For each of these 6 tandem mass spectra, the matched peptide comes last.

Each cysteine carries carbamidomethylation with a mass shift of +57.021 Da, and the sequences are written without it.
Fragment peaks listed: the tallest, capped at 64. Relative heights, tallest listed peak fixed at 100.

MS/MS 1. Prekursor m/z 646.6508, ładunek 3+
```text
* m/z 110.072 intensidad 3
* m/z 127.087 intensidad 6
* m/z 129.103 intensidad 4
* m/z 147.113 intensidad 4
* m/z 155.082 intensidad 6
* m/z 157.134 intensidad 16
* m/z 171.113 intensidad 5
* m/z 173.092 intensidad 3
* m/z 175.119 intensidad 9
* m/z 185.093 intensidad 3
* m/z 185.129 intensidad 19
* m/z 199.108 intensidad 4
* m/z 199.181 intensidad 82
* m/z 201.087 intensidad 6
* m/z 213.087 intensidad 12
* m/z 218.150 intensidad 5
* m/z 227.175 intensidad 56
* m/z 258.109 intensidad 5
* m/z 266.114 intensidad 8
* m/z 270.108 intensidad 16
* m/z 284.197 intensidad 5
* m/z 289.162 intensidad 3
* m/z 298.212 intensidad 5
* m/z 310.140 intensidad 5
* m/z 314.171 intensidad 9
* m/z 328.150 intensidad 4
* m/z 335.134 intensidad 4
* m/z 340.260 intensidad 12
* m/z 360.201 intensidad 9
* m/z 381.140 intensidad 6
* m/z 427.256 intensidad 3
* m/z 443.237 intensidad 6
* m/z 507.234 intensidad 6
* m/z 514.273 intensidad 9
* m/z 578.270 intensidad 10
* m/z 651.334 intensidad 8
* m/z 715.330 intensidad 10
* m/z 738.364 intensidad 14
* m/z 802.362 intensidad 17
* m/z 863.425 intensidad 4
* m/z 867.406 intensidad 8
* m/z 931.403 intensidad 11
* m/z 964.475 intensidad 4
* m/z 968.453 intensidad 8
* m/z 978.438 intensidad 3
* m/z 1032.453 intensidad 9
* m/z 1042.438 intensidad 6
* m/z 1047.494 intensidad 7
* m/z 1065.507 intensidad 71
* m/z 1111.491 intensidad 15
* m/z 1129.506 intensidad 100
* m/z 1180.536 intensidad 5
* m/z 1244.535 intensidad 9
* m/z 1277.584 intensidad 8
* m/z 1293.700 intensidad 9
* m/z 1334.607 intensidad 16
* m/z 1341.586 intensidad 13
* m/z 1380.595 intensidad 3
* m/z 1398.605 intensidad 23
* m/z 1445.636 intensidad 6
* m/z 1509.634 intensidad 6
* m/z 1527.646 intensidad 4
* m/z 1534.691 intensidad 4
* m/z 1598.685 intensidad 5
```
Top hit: LILAEGPDPTESHAM[+15.9949]ANR
Estimated confidence: very high, 99%
Monoisotopic mass: 1936.9313 Da
Explained intensity: 90%
Bonds covered: 16 of 17
Peaks accounted for: [(175.119, "y1"), (289.162, "y2"), (360.201, "y3"), (507.234, "y4"), (578.270, "y5"), (715.330, "y6"), (802.362, "y7"), (931.403, "y8"), (1032.453, "y9"), (1129.506, "y10"), (1244.535, "y11"), (1341.586, "y12"), (1398.605, "y13"), (1527.646, "y14"), (1598.685, "y15"), (227.175, "b2"), (340.260, "b3"), (443.237, "y4-64"), (514.273, "y5-64"), (651.334, "y6-64"), (738.364, "y7-64"), (867.406, "y8-64"), (968.453, "y9-64"), (1065.507, "y10-64"), (1111.491, "y10-18"), (1180.536, "y11-64"), (1277.584, "y12-64"), (1334.607, "y13-64"), (1380.595, "y13-18"), (1509.634, "y14-18"), (1534.691, "y15-64"), (199.181, "a2"), (127.087, "internal GP-28"), (155.082, "internal GP"), (157.134, "internal LA-28"), (171.113, "internal PT-28"), (173.092, "internal AE-28"), (185.093, "internal PD-28"), (185.129, "internal LA"), (199.108, "internal PT"), (201.087, "internal AE"), (213.087, "internal PD"), (258.109, "internal AEG"), (270.108, "internal GPD"), (298.212, "internal ILA"), (310.140, "internal PDP"), (314.171, "internal LAE"), (328.150, "internal PTE"), (427.256, "internal ILAE"), (110.072, "Imm-H")]

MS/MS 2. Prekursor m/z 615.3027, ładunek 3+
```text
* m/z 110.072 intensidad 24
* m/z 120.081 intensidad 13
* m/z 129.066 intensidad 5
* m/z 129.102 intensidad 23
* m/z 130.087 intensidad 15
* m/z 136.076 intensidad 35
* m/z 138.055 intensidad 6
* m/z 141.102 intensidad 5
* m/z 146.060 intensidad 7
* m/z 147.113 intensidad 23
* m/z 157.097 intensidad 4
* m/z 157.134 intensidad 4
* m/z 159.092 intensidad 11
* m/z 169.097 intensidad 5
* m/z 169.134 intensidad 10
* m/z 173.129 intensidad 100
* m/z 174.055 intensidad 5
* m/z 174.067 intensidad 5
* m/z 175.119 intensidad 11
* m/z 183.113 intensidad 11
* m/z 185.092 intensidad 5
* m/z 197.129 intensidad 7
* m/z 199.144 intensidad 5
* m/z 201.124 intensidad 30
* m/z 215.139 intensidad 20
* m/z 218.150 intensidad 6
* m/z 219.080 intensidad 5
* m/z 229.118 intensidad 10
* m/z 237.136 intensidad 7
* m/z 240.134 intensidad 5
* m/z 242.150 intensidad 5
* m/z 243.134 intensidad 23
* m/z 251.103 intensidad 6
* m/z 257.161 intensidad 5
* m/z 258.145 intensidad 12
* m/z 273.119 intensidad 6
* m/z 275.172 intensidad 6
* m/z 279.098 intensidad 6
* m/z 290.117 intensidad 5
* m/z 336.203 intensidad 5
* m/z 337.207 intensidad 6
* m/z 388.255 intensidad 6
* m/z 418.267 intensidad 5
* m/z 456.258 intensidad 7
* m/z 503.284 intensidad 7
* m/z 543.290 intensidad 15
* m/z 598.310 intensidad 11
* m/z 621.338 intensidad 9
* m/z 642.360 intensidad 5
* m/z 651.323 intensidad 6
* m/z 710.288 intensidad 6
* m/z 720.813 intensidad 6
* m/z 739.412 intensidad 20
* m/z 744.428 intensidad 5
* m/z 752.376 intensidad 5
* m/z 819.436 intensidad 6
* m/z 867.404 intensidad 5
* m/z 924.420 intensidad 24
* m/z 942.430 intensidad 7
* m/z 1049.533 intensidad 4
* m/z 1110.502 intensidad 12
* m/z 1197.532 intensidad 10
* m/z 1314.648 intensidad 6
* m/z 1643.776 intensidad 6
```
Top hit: LLHDDYGQYPVSPPSR
Estimated confidence: high, 90%
Monoisotopic mass: 1842.8901 Da
Explained intensity: 22%
Bonds covered: 7 of 15
Peaks accounted for: [(175.119, "y1"), (456.258, "y4"), (543.290, "y5"), (642.360, "y6"), (739.412, "y7"), (240.134, "b4^2+"), (942.430, "b8"), (924.420, "b8-18"), (110.072, "Imm-H"), (136.076, "Imm-Y")]

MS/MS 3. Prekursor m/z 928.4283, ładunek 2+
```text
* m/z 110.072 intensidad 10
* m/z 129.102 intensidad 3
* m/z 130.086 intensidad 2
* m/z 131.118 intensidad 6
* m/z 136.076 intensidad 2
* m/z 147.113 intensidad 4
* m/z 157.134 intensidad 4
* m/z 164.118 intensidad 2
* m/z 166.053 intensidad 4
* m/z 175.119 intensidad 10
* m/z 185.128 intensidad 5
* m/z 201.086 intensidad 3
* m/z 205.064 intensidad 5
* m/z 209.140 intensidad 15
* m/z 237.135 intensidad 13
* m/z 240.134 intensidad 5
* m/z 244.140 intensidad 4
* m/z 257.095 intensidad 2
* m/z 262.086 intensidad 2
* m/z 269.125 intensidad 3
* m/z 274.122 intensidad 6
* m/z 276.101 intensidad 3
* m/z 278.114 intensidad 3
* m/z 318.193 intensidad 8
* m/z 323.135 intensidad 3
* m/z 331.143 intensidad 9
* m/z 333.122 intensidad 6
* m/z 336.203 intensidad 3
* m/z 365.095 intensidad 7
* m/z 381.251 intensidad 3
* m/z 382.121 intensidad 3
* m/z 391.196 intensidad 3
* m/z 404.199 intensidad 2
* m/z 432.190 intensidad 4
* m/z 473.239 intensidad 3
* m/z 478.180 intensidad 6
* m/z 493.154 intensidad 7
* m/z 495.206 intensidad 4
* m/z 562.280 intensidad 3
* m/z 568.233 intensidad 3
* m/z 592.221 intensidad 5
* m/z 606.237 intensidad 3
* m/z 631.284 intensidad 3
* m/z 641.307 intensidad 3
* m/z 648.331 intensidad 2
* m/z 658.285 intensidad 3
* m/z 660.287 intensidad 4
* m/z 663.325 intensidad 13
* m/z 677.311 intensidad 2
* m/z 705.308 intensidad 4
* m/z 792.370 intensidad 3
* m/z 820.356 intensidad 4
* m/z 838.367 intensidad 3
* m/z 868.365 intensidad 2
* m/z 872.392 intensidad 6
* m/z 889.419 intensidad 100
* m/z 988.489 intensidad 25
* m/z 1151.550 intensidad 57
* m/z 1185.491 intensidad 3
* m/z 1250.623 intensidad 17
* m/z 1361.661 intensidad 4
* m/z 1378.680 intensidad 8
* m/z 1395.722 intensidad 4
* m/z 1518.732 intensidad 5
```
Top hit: LCGM[+15.9949]QVYVPETGACVR
Estimated confidence: very high, 99%
Monoisotopic mass: 1854.8427 Da
Explained intensity: 68%
Bonds covered: 11 of 15
Peaks accounted for: [(175.119, "y1"), (562.280, "y5"), (663.325, "y6"), (792.370, "y7"), (889.419, "y8"), (988.489, "y9"), (1151.550, "y10"), (1250.623, "y11"), (1378.680, "y12"), (274.122, "b2"), (331.143, "b3"), (478.180, "b4"), (606.237, "b5"), (705.308, "b6"), (868.365, "b7"), (872.392, "y8-17"), (1361.661, "y12-17"), (1518.732, "y14-64"), (641.307, "b6-64"), (677.311, "a6"), (205.064, "internal GM[+15.9949]"), (276.101, "internal M[+15.9949]Q"), (333.122, "internal GM[+15.9949]Q"), (365.095, "internal CGM[+15.9949]"), (391.196, "internal QVY"), (432.190, "internal GM[+15.9949]QV"), (493.154, "internal CGM[+15.9949]Q"), (136.076, "Imm-Y")]

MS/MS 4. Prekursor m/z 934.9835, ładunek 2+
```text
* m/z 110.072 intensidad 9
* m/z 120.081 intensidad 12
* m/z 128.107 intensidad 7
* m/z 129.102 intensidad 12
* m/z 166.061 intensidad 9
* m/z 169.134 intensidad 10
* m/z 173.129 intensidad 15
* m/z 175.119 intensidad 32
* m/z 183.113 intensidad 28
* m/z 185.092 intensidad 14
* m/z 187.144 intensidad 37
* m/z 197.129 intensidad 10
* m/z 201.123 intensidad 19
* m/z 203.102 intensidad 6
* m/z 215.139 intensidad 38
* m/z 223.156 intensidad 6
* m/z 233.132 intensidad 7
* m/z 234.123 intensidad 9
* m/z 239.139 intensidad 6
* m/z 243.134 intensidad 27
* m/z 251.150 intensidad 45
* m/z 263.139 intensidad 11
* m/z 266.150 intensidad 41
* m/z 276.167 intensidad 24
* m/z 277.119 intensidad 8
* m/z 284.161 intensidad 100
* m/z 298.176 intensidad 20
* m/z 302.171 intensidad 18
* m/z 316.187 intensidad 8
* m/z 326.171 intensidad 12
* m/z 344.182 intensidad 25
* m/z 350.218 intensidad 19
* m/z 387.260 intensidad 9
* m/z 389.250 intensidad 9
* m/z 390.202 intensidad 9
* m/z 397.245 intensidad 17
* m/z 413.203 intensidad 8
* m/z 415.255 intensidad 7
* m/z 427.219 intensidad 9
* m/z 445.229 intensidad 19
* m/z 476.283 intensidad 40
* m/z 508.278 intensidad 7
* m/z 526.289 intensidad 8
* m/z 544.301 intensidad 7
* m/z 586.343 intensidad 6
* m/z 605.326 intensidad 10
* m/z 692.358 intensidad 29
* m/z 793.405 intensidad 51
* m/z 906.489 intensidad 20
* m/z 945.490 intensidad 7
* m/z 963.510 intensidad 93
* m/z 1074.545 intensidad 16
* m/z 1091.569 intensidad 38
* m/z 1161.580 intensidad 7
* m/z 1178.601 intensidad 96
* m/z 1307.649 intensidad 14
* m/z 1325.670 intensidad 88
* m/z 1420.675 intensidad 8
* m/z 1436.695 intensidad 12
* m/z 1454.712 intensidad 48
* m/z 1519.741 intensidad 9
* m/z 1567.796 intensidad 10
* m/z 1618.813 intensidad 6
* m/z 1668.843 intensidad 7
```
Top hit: VTTLEFSQGLTSESITR
Estimated confidence: very high, 99%
Monoisotopic mass: 1867.9527 Da
Explained intensity: 82%
Bonds covered: 15 of 16
Peaks accounted for: [(175.119, "y1"), (276.167, "y2"), (389.250, "y3"), (476.283, "y4"), (605.326, "y5"), (692.358, "y6"), (793.405, "y7"), (906.489, "y8"), (963.510, "y9"), (1091.569, "y10"), (1178.601, "y11"), (1325.670, "y12"), (1454.712, "y13"), (1567.796, "y14"), (1668.843, "y15"), (201.123, "b2"), (302.171, "b3"), (415.255, "b4"), (544.301, "b5"), (1074.545, "y10-17"), (1161.580, "y11-17"), (1307.649, "y12-18"), (1436.695, "y13-18"), (183.113, "b2-18"), (284.161, "b3-18"), (397.245, "b4-18"), (526.289, "b5-18"), (173.129, "a2"), (387.260, "a4"), (185.092, "internal TT-18"), (187.144, "internal TL-28"), (197.129, "internal TL-18"), (203.102, "internal TT"), (215.139, "internal TL"), (243.134, "internal LE"), (277.119, "internal EF"), (298.176, "internal TTL-18"), (316.187, "internal TTL"), (326.171, "internal TLE-18"), (344.182, "internal TLE"), (390.202, "internal LEF"), (445.229, "internal TTLE"), (120.081, "Imm-F")]

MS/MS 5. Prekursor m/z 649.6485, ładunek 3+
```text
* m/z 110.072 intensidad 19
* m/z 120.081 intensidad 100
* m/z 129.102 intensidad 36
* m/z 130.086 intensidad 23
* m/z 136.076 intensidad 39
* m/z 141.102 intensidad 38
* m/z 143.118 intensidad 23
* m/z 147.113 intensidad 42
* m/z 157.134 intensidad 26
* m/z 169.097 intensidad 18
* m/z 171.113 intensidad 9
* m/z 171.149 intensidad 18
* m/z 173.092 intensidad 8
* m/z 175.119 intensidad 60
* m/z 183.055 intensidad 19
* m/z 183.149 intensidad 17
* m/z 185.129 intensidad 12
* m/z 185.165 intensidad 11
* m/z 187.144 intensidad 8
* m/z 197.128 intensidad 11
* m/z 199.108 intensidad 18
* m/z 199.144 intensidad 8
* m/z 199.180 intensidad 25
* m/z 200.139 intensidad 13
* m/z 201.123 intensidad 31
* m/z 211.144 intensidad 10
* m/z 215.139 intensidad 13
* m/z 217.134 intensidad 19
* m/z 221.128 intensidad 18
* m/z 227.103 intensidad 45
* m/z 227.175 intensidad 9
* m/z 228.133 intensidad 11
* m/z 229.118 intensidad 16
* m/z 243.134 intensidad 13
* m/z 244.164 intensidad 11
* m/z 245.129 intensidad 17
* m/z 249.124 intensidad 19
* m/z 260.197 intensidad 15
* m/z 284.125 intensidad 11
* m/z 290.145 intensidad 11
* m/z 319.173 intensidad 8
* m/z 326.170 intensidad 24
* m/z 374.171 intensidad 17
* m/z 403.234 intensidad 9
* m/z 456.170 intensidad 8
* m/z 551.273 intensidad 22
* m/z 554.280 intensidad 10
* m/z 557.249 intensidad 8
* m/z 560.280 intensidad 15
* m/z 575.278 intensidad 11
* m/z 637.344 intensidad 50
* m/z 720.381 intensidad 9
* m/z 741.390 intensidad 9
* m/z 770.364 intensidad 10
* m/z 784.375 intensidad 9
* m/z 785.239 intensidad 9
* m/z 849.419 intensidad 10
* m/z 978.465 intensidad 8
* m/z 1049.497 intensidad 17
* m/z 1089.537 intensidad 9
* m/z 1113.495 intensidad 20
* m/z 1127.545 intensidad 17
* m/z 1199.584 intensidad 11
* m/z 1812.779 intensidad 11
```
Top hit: FPEVLTFAEEM[+15.9949]PHIDR
Estimated confidence: very high, 99%
Monoisotopic mass: 1945.9244 Da
Explained intensity: 35%
Bonds covered: 8 of 15
Peaks accounted for: [(175.119, "y1"), (290.145, "y2"), (403.234, "y3"), (637.344, "y5"), (319.173, "y5^2+"), (784.375, "y6"), (1113.495, "y9"), (557.249, "y9^2+"), (245.129, "b2"), (374.171, "b3"), (720.381, "y6-64"), (849.419, "y7-64"), (978.465, "y8-64"), (1049.497, "y9-64"), (217.134, "a2"), (326.170, "internal PEV"), (110.072, "Imm-H"), (120.081, "Imm-F")]

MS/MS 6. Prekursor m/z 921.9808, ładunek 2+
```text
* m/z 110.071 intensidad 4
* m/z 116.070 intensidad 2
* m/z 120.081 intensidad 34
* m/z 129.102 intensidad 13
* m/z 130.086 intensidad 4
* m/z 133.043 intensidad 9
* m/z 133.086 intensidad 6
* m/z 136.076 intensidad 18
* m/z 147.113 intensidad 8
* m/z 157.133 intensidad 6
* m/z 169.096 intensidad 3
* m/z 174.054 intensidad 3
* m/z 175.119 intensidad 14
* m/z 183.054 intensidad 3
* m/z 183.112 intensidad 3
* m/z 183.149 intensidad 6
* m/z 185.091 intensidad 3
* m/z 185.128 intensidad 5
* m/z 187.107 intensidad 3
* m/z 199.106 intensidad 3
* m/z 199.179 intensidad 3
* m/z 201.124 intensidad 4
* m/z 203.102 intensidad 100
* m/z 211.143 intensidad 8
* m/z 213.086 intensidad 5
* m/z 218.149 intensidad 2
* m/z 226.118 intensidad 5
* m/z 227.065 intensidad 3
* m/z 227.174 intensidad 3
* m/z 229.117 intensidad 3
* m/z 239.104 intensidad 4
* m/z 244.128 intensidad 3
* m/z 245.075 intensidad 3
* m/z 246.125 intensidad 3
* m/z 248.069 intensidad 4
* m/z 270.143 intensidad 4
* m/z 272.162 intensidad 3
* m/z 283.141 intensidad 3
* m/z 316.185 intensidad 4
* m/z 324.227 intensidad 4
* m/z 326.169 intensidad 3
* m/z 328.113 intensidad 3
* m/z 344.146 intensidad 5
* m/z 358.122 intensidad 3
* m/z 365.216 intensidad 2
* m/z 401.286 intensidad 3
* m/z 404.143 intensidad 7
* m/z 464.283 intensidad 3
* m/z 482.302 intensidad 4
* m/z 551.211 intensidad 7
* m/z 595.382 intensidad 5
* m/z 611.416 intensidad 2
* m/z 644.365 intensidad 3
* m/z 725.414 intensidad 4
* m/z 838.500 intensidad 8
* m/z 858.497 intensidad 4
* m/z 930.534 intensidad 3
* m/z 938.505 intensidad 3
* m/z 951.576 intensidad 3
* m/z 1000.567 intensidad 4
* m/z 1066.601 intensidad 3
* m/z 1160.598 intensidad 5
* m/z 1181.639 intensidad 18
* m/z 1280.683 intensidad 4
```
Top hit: DKPLLSAILDDVSCLPS
Estimated confidence: very high, 99%
Monoisotopic mass: 1841.9445 Da
Explained intensity: 41%
Bonds covered: 8 of 16
Peaks accounted for: [(203.102, "y2"), (316.185, "y3"), (244.128, "b2"), (725.414, "b7"), (838.500, "b8"), (951.576, "b9"), (1066.601, "b10"), (1181.639, "b11"), (185.091, "y2-18"), (226.118, "b2-18"), (324.227, "internal PLL"), (344.146, "internal LDD"), (595.382, "internal PLLSAI"), (133.043, "Imm-C(cam)")]

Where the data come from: Species listed for the study: Spodoptera frugiperda and Trichoplusia ni. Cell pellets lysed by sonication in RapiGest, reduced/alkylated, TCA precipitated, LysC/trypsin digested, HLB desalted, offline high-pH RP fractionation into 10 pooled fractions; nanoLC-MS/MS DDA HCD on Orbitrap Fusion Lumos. Protease for the digest: trypsin. The software merged each recognised isotope cluster into one peak at charge 1.